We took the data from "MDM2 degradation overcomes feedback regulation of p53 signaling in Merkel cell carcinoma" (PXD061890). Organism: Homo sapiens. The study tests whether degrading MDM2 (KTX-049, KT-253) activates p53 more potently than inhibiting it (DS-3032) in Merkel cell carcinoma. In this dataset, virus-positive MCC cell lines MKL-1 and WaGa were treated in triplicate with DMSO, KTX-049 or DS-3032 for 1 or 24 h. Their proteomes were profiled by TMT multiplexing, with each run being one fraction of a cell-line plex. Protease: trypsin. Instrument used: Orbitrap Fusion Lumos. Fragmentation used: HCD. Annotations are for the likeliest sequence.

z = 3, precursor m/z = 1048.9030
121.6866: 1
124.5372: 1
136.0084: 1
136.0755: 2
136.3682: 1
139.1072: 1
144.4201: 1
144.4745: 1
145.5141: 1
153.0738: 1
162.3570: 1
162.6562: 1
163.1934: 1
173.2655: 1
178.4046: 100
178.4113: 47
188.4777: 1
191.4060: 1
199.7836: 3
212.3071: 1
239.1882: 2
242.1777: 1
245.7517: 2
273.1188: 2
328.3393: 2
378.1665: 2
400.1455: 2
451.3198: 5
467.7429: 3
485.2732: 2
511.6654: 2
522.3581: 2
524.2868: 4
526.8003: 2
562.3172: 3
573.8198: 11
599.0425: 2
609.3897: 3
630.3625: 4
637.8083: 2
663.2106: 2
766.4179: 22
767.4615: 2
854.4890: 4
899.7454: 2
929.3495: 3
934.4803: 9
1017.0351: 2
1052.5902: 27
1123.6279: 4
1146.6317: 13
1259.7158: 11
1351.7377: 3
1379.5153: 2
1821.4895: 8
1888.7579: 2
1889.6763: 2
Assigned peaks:
- 451.32: y1
- 522.36: y2
- 609.39: y3
- 767.46: y5
- 854.49: y6
- 1052.59: y8
- 526.80: y8²⁺
- 1123.63: y9
- 562.32: y9²⁺
- 1351.74: y11
- 934.48: b6
- 1146.63: b8
- 1259.72: b9
- 273.12: int. SNA
- 378.17: int. YVD
- 136.08: imm. Y
Best hit: (tmtpro)-VQETGDIVISNAYVDLAPTSGTSAK(tmtpro)
Match confidence: fairly high
Mods: a TMTpro tag on the N-terminus and a TMTpro tag on K25; Elemental formula: C125[13C]14H228N30[15N]4O47; Mass error: +0.8 ppm; Explained intensity: 27%; Cleavages seen: 11 of 24; Protein's organism: Homo sapiens; Neutral mass: 3143.687 Da; Order not shown by the fragments: V1-D6, I7-V8, S10-V14, D15-L16, P18-T19, G21-T22